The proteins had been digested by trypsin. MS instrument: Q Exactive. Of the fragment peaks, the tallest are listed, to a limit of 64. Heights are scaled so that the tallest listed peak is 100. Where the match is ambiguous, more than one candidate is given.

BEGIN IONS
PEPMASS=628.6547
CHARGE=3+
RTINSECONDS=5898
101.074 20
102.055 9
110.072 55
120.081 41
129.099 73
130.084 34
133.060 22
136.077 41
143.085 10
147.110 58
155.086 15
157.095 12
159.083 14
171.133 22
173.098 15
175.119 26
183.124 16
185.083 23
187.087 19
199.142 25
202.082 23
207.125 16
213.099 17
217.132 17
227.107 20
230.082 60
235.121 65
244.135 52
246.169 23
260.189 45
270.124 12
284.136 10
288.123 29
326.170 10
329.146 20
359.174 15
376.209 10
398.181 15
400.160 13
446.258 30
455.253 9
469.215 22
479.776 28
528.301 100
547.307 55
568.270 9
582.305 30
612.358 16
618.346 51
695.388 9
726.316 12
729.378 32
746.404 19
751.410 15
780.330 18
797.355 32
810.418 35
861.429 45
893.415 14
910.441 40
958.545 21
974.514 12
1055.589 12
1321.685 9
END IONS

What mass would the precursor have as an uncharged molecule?
Neutral mass = 3 × (m/z − 1.00728) = 1882.942 Da.

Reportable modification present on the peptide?
No, nothing to report.

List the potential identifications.
#1 NDVPHYALLDQATGEIK	confident

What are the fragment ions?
{"147.110": "y1", "446.258": "y4", "547.307": "y5", "618.346": "y6", "746.404": "y7", "861.429": "y8", "974.514": "y9", "1321.685": "y12", "230.082": "b2", "329.146": "b3", "726.316": "b6", "797.355": "b7", "910.441": "b8", "130.084": "y1-NH3", "729.378": "y7-NH3", "780.330": "b7-NH3", "893.415": "b8-NH3", "202.082": "a2", "398.181": "internal-PHY", "469.215": "internal-PHYA", "582.305": "internal-PHYAL", "695.388": "internal-PHYALL", "102.055": "imm. E", "110.072": "imm. H", "136.077": "imm. Y"}

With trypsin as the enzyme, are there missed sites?
None.

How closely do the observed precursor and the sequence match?
The error is -0.1 ppm, given a calculated m/z of 628.6548.

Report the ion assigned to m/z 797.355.
The identity of the m/z 797.355 peak is b7: the first 7 residues (NDVPHYA), charge 1+.